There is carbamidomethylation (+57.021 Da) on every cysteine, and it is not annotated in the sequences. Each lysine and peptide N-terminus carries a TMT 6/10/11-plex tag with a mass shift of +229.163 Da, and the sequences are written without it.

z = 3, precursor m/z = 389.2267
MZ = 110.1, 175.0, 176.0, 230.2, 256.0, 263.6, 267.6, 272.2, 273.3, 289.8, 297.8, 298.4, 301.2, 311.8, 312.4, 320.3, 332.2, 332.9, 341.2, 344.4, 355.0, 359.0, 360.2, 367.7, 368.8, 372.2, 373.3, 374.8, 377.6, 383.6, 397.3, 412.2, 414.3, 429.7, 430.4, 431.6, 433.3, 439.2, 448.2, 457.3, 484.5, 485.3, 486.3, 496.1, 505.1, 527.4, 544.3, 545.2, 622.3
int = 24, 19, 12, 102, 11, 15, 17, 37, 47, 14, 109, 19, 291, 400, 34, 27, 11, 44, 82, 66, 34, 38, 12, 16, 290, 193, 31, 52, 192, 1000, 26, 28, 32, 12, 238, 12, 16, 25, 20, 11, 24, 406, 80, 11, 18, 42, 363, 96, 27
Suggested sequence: ALAHNGTPR
ID confidence: 0.99
Not ruled out: none close
Modifications: only the fixed ones
Elemental formula: C47[13C]4H85N16[15N]O14
Calculated monoisotopic mass: 1164.6566 Da
Precursor mass error: +1.4 ppm
Share of listed intensity explained: 71%
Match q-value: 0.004
Protein match: Ras-related GTP-binding protein C (Rragc, Q99K70)
Species: Mus musculus
Neutral mass: 1164.658 Da
Annotation:
110.1: imm H
272.2: y2+
301.2: b1+
311.8: b4++
341.2: y6++
368.8: b5++
383.6: p-H2O+++
414.3: b2+
430.4: y4+
485.3: b3+
486.3: b3+ isotope
544.3: y5+
545.2: y5+ isotope
622.3: b4+

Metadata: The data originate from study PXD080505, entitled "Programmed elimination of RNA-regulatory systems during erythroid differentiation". Organisms in this study: Homo sapiens and Mus musculus. Sample details: material: sorted blood reticulocytes; method: TMT multiplexed, SPS-MS3 with FAIMS; fraction: BPRP fraction 03. The proteins underwent trypsin digestion. The technique used to fragment the peptides was CID. Fragments were measured at unit resolution, so match them within 0.5 m/z.